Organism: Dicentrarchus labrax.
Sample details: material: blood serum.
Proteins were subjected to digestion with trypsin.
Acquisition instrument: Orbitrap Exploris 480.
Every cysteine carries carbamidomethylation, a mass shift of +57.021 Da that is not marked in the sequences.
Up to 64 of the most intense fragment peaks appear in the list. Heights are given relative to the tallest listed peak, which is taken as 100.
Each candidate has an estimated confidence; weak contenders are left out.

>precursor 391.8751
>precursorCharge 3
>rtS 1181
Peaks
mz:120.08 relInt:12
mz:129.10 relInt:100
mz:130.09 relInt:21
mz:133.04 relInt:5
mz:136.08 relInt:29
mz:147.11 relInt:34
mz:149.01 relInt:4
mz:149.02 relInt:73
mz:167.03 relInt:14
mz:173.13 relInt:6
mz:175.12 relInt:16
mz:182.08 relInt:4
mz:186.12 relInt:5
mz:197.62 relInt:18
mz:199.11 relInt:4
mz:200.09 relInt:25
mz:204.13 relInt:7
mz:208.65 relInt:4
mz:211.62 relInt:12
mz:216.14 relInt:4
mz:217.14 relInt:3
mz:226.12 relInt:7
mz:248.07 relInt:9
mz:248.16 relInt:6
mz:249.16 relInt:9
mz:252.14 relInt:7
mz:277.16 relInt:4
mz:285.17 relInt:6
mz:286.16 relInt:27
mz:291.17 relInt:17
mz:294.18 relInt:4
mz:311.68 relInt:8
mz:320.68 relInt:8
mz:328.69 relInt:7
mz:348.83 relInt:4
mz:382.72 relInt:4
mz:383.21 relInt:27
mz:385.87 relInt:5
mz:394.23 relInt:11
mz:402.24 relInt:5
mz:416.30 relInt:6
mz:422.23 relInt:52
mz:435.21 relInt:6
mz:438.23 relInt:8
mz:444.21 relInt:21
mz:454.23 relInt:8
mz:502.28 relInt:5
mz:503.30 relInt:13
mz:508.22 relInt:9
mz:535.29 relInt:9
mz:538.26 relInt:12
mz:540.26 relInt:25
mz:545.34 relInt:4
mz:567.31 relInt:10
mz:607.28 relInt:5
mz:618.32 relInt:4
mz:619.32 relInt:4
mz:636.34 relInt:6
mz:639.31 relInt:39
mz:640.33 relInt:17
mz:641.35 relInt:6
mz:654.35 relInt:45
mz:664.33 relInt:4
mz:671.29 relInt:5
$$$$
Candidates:
1) RQHITDTFR (confidence 90%)
Calculated monoisotopic mass: 1172.6051 Da; Precursor mass error: -1.3 ppm; Backbone bonds with an ion: 5 of 8; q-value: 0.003; Observed mass: 1172.603 Da
What each peak is: 120.08: F immonium, 175.12: y1+, 211.62: b3++, 285.17: b2+, 385.87: parent-H2O+++, 394.23: a3+, 422.23: b3+, 538.26: y4+, 639.31: y5+